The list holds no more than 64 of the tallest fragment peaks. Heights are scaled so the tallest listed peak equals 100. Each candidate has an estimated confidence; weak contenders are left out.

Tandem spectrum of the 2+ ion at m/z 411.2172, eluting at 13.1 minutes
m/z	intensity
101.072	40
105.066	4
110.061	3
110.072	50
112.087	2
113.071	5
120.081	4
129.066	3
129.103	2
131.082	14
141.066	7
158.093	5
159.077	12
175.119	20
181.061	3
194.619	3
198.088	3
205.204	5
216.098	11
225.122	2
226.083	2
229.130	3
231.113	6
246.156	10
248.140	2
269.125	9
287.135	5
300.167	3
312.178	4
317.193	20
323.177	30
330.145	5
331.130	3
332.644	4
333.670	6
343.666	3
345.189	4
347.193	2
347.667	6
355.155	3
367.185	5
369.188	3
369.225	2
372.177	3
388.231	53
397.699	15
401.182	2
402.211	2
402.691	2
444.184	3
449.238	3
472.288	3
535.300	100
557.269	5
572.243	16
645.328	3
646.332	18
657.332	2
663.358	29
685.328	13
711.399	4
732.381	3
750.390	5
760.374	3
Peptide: ASQFAAAR
Estimated confidence: very strong
Modified residues: none | Chemical formula: C35H56N12O11 | Theoretical neutral mass: 820.4192 Da | Share of listed intensity explained: 62% | Backbone bonds with an ion: 7 of 7 | Neutral mass: 820.420 Da | Order not shown by the fragments: none
Fragment annotation:
101.072: immonium Q
112.087: immonium R-NH3
120.081: immonium F
131.082: a2+
141.066: b2-H2O+
158.093: y1-NH3+
159.077: b2+
175.119: y1+
194.619: y4++
198.088: internal SQ-H2O
216.098: internal SQ
229.130: y2-NH3+
246.156: y2+
269.125: b3-H2O+
287.135: b3+
300.167: y3-NH3+
317.193: y3+
367.185: y7-NH3++
388.231: y4+
402.211: precursor-H2O++
535.300: y5+
646.332: y6-NH3+
663.358: y6+
732.381: y7-H2O+
750.390: y7+

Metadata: Sample origin: Homo sapiens. Sample details: strain: U2OS; material: cells; method: Q Exactive HF; fraction: F2. Proteolysis: trypsin. The method of fragmentation was HCD.